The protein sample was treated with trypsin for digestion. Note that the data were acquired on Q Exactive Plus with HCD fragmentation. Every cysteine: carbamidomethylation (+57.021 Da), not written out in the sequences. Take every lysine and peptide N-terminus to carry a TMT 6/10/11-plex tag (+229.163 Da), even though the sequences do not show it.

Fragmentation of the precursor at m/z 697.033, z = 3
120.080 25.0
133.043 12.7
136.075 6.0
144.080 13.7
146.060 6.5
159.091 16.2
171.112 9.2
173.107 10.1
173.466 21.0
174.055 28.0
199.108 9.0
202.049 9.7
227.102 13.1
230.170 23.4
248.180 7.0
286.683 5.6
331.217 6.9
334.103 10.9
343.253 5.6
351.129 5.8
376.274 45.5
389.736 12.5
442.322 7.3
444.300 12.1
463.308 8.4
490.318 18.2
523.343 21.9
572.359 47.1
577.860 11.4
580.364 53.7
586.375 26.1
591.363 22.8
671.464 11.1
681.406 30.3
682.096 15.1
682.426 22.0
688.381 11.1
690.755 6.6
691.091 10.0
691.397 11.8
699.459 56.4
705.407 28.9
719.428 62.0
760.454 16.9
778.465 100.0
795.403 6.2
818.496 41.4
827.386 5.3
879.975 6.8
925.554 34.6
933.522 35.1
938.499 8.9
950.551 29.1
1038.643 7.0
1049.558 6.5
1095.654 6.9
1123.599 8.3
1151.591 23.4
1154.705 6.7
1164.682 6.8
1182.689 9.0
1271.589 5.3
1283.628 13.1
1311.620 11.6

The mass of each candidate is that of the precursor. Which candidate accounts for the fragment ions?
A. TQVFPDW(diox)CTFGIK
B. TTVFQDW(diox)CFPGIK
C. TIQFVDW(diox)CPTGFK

TIQFVDW(diox)CPTGFK, option C. Matched b and y ions per candidate: 3 for A, 4 for B and 16 for C.

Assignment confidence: probable
Peak labels: 376.274 -> y1 | 523.343 -> y2 | 580.364 -> y3 | 681.406 -> y4 | 778.465 -> y5 | 389.736 -> y5²⁺ | 938.499 -> y6 | 1271.589 -> y8 | 331.217 -> b1 | 444.300 -> b2 | 572.359 -> b3 | 719.428 -> b4 | 818.496 -> b5 | 933.522 -> b6 | 1151.591 -> b7 | 1311.620 -> b8 | 760.454 -> y5-H2O | 1123.599 -> a7 | 1283.628 -> a8 | 171.112 -> internal PT-CO | 199.108 -> internal PT | 334.103 -> internal DW(diox) | 120.080 -> imm F | 133.043 -> imm C(cam) | 159.091 -> imm W | 230.170 -> whole tag